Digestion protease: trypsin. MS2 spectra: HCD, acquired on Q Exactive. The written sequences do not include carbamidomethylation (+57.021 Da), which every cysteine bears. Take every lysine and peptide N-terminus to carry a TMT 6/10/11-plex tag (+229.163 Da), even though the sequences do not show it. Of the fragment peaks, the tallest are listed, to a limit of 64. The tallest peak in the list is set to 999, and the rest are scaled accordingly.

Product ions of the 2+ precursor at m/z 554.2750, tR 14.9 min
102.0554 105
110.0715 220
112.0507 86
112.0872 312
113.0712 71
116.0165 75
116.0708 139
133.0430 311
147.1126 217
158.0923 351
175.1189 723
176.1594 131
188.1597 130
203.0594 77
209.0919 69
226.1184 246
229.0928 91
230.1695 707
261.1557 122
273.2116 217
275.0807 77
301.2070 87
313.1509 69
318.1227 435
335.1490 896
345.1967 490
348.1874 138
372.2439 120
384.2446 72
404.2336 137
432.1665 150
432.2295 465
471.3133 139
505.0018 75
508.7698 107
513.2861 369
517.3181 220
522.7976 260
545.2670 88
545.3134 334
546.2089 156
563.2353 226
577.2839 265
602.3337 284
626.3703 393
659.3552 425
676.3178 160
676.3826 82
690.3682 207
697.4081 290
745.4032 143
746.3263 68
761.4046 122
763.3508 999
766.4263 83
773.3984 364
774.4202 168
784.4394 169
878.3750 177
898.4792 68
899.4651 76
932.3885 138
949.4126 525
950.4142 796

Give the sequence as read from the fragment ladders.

The uncharged mass of the precursor at m/z 554.2750 (2+) is 1106.535 Da.

y series (read from the C-terminus; start 19.018, water plus a proton):
y1 175.1189: +156.1011 = R
y2 335.1490: +160.0301 = C(+57.02)
y? 563.2353: +228.0863 = a mass that would fit M + P, or N + N
y? 676.3178: +113.0825 = L/I
y? 763.3508: +87.0330 = S
From the final y ion to the whole peptide (MH+): 344.19 = D with the terminal +229.16

Stepping through the b ions from the N-terminus, beginning from a proton (1.007):
b1 345.1967: +344.1894 = D with the terminal +229.16
b2 432.2295: +87.0328 = S
b3 545.3134: +113.0839 = L/I
b4 602.3337: +57.0203 = G
b5 659.3552: +57.0215 = G
b6 773.3984: +114.0432 = N
From the final b ion to the full peptide (MH+, water subtracted): 316.13 = a mass that would fit C(+57.02) + R

Matched to DSLGGNCR, 1106.534 Da calc. Telling L from I takes more than these masses.

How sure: 99%
Assignments: y1 (175.1189), y2 (335.1490), y5 (563.2353), y6 (676.3178), y7 (763.3508), b1 (345.1967), b2 (432.2295), b3 (545.3134), b4 (602.3337), b5 (659.3552), b6 (773.3984), y1-NH3 (158.0923), y2-NH3 (318.1227), y3-NH3 (432.1665), y5-NH3 (546.2089), y7-NH3 (746.3263), a2 (404.2336), a3 (517.3181), a6 (745.4032), precursor-H2O^2 (545.2670), internal GGN (229.0928), internal NC (275.0807), immonium R-NH3 (112.0872), immonium C(cam) (133.0430), intact tag (230.1695)